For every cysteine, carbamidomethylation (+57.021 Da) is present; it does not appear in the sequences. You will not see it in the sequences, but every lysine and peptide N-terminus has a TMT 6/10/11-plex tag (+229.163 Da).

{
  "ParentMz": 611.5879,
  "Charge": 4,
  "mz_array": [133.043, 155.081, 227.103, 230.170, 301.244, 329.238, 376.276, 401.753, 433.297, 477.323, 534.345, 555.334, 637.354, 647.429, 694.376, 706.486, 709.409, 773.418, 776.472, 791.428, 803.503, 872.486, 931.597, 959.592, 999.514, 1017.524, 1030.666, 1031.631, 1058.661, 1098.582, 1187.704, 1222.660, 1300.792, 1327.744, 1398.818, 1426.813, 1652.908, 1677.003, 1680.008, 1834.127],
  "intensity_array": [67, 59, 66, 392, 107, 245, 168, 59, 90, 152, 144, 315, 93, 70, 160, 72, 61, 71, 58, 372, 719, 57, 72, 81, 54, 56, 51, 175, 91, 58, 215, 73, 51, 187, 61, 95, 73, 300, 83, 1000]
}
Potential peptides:
* VPEPGCTKVPEPGCTK (high)
Precursor mass error: +0.2 ppm | Share of listed intensity explained: 45% | Bonds covered: 10 of 15 | Precursor neutral mass: 2442.322 Da | Stretches of unproven order: P2-E3, P4-G5, C6-K8, P10-E11
Annotated peaks:
133.043: imm. C(cam)
230.170: tag ion
301.244: a1
329.238: b1
376.276: y1
477.323: y2
555.334: b3
637.354: y3
694.376: y4
709.409: b5
773.418: y5-H2O
791.428: y5
872.486: PGCTKV internal
999.514: y7-H2O
1017.524: y7
1098.582: y8-H2O
1327.744: b8
1398.818: a9
1426.813: b9
1652.908: b11

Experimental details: Sampled organism(s): Homo sapiens. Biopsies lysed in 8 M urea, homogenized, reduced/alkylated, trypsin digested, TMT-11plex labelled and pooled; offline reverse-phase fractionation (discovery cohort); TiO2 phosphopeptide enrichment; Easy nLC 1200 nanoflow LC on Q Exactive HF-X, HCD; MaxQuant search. Conditions of this sample: material: esophageal biopsy; multiplexed: Barrett's esophagus, paired adjacent normal and non-Barrett's control biopsies. The protein sample was treated with trypsin for digestion. Spectrometer: Q Exactive HF-X. These are deconvoluted peaks, so an ion of higher charge, the precursor included, can appear at its 1+ m/z.